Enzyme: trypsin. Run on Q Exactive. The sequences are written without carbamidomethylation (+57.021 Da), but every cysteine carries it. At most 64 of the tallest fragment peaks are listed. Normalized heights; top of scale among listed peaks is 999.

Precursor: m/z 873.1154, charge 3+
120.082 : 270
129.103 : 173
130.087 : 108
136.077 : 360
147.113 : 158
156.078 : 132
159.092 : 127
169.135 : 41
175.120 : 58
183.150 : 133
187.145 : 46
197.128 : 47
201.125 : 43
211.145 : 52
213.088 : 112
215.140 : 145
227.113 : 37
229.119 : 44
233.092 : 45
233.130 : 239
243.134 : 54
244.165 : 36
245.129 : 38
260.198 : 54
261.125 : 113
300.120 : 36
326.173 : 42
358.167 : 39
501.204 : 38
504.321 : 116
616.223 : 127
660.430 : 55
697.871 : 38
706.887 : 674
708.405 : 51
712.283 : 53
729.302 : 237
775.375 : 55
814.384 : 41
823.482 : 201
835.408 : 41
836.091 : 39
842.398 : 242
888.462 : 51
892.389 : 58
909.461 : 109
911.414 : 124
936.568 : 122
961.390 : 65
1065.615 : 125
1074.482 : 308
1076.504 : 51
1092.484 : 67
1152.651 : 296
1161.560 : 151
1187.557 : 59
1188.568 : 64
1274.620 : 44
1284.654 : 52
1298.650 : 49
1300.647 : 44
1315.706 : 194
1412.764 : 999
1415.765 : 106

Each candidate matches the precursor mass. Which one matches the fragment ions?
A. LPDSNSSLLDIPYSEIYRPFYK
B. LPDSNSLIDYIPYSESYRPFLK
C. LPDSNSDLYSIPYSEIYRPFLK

The peptide is LPDSNSDLYSIPYSEIYRPFLK (C). For the b and y ions, the match counts are 4 for A, 7 for B and 17 for C.

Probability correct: 0.98
Assignments:
- y1, 147.113
- y2, 260.198
- y4, 504.321
- y5, 660.430
- y6, 823.482
- y7, 936.568
- y8, 1065.615
- y9, 1152.651
- y10, 1315.706
- y11, 1412.764
- y11++, 706.887
- y14++, 888.462
- b2, 211.145
- b3, 326.173
- b7, 729.302
- b8, 842.398
- b10, 1092.484
- y1-H2O, 129.103
- y1-NH3, 130.087
- y11-H2O++, 697.871
- b7-NH3, 712.283
- b10-H2O, 1074.482
- b11-H2O, 1187.557
- a2, 183.150
- SI internal, 201.125
- PD internal, 213.088
- EI-CO internal, 215.140
- DL internal, 229.119
- PY-CO internal, 233.130
- EI internal, 243.134
- PF internal, 245.129
- PY internal, 261.125
- PDS internal, 300.120
- PDSNSD internal, 616.223
- F immonium, 120.082
- Y immonium, 136.077
- b11-H2O isotope, 1188.568